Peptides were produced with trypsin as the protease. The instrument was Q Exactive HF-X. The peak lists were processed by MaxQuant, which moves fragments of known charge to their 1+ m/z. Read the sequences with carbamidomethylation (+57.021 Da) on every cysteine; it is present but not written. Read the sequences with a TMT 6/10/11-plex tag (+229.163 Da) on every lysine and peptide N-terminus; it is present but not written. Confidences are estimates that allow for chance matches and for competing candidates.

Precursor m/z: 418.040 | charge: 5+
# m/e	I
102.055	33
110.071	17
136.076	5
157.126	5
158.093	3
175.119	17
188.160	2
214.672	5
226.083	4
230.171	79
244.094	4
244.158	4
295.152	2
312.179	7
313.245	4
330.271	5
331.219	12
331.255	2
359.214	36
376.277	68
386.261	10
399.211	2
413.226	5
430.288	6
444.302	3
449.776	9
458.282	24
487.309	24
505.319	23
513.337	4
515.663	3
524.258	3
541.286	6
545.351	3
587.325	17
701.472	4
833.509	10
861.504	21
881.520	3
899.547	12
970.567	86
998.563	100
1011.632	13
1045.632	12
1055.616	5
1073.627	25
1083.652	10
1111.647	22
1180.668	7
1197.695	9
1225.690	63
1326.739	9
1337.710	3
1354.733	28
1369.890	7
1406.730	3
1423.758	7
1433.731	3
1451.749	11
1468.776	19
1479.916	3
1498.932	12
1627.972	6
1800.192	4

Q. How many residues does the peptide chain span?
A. 11 residues long.

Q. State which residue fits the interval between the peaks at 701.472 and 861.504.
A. The residue matching the gap of 160.032 is cysteine (C) with carbamidomethylation, residue mass 160.031.

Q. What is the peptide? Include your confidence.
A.
1) KNCHLNENIEK (0.99)

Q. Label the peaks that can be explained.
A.
376.277,y1+
505.319,y2+
701.472,b2+
861.504,b3+
998.563,b4+
1111.647,b5+
1225.690,b6+
1354.733,b7+
1468.776,b8+
487.309,y2-H2O+
244.158,y2-H2O++
1337.710,b7-NH3+
1451.749,b8-NH3+
833.509,a3+
970.567,a4+
1083.652,a5+
1197.695,a6+
1326.739,a7+
226.083,NE-H2O internal
244.094,NE internal
102.055,imm. E
110.071,imm. H
230.171,cleaved tag

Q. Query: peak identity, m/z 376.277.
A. Ion: y1+. m/z: 376.277. Corresponds to the last residue (K), charge 1+.

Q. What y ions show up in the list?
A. y1 and y2.

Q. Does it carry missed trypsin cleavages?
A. 1 missed: after K1.

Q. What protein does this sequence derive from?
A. Isopentenyl-diphosphate Delta-isomerase 1 (IDI1, Q13907), residues 37 to 47.